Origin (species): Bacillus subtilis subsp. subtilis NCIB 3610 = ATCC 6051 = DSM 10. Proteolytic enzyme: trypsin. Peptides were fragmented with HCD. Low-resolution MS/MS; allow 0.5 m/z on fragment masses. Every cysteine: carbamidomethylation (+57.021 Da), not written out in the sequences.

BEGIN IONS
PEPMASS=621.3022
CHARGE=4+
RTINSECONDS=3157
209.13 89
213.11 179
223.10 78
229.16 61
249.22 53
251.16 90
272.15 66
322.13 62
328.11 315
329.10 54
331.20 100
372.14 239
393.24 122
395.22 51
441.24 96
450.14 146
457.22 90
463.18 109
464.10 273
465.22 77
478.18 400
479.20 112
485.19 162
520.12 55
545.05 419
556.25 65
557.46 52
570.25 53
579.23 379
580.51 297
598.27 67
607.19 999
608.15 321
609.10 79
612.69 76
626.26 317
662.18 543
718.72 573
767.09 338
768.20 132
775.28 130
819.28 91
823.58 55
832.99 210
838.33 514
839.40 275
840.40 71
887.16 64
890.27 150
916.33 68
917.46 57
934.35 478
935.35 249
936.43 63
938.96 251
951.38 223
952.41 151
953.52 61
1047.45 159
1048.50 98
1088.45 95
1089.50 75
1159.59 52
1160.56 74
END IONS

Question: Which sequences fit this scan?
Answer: RSSFEPDDLIYAHIAGMDAFAR (prob. 0.99)

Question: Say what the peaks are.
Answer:
ion	m/z
y2-NH3	229.16
b3	331.20
y3	393.24
a4	450.14
y4	464.10
y4 13C	465.22
b4	478.18
b4 13C	479.20
y10 2+	545.05
y5	579.23
y11 2+	580.51
b5	607.19
b5 13C	608.15
y17 3+	626.26
b11 2+ or y12 2+	662.18
y13 2+	718.72
b7	819.28
y8	838.33
y8 13C	839.40
b16 2+	887.16
y16 2+	890.27
b8-H2O	916.33
b8	934.35
b8 13C	935.35
y9	951.38
b9	1047.45
b9 13C	1048.50
y10	1088.45
y10 13C	1089.50
y11	1159.59
b10	1160.56

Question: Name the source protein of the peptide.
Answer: Xylose isomerase (xylA, P0CI80), residues 350 to 371.

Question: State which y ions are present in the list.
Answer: y3, y4, y5, y8, y9, y10, y11, y13, y16 and y17.